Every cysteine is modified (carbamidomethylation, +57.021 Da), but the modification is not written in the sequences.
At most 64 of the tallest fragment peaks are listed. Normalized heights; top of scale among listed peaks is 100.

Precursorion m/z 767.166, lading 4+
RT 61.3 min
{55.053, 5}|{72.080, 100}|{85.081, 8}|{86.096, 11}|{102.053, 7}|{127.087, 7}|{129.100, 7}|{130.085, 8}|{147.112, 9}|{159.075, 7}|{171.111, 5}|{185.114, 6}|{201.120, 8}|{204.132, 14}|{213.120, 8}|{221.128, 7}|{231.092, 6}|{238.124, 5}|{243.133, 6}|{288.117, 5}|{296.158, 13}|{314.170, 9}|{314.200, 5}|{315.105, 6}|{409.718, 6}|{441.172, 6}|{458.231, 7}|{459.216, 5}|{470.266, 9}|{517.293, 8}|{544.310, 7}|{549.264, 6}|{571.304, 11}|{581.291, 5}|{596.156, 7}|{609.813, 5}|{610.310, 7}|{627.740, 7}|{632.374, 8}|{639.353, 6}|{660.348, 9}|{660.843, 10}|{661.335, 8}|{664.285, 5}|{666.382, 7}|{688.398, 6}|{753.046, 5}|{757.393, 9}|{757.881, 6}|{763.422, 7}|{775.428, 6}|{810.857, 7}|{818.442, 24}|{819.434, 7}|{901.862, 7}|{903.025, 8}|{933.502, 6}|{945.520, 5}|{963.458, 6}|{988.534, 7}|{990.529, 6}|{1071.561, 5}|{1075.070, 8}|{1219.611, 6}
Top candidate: TEGGILLPTTAQTKPQGGEVVAVGEGK(carb)TVGK
Estimated confidence: outside chance
Peak identities: 72.080 imm(V), 204.132 y2+, 571.304 b6+, 86.096 imm(L/I), 147.112 y1+, 201.120 int(TV), 1075.070 b22++, 130.085 y1-NH3+, 632.374 y6+, 763.422 b8-H2O+, 988.534 y10+, 666.382 b7-H2O+, 544.310 y11++, 102.053 imm(E), 129.100 y1-H2O+, 409.718 y8++, 231.092 b2+, 933.502 y19-H2O++, 288.117 b3+, 171.111 int(GI), 459.216 int(EGK(carb)T)

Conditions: Species of origin: Morus alba. Conditions of this sample: material: suspension culture cells; extract: total protein, phenol extraction, tryptic digest. The protease here was trypsin. Fragmentation by CID; spectra measured on 6550 iFunnel Q-TOF LC/MS.